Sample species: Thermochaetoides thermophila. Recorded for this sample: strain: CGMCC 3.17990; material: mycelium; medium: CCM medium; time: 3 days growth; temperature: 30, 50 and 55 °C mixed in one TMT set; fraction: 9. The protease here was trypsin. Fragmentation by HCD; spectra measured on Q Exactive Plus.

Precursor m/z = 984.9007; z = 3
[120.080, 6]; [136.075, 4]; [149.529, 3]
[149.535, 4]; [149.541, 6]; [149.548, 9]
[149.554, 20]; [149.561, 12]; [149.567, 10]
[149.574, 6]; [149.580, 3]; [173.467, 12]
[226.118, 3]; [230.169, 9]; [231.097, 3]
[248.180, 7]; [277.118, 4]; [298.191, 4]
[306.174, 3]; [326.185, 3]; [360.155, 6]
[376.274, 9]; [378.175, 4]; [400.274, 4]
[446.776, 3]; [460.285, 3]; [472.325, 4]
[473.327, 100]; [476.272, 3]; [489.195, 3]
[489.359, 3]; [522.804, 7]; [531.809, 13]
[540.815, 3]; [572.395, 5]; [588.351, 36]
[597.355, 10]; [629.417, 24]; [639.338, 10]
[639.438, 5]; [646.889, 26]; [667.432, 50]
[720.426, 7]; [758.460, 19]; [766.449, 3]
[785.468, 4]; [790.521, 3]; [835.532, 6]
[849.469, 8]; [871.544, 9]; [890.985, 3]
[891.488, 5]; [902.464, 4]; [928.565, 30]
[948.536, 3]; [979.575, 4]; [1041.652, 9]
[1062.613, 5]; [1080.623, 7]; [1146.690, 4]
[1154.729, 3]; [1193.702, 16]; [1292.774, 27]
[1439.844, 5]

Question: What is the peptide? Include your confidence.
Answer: [TMT6plex]-AVGPIPAGSTLVFETELIGIEGVPK[TMT6plex]
Probability correct: 0.99

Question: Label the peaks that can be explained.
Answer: 473.327 y2, 667.432 b5, 928.565 y7, 1292.774 b12, 629.417 y4, 758.460 y5, 1193.702 b11, 230.169 intact tag, 1041.652 y8, 376.274 y1, 871.544 y6, 1080.623 b10, 120.080 imm(F), 572.395 y3, 1439.844 b13, 639.438 a5, 1062.613 b10-18, 979.575 b9, 400.274 b2, 277.118 int FE, 231.097 int ET, 226.118 int PAG, 1154.729 y9

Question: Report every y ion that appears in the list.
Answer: y1, y2, y3, y4, y5, y6, y7, y8 and y9.

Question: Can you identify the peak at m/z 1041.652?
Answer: It is y8 at m/z 1041.652: the last 8 residues (IGIEGVPK), charge 1+.

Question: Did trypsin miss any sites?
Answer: No missed sites.

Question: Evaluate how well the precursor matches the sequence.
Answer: Calculated m/z 984.9069 implies an error of -6.3 ppm.